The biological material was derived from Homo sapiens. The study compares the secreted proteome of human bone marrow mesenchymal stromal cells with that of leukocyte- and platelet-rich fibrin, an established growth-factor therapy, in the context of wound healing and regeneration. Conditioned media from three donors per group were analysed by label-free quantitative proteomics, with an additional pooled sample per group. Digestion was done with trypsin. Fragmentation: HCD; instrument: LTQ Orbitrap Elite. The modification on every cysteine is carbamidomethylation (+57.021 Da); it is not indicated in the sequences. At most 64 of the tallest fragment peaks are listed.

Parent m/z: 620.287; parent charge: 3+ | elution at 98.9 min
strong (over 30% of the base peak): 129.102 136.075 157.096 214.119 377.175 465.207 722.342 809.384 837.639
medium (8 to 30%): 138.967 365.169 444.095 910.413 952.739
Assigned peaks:
- 465.207: y4
- 722.342: y7 +GSI
- 809.384: y8 +S
- 910.413: y9 +T
- 157.096: b1 +[Carbamyl]-L
- 214.119: b2 +G
- 377.175: b3 +Y
- 129.102: a1
- 136.075: Imm-Y
Best hit: [Carbamyl]-LGYVTADGETSGSITCGK [about even]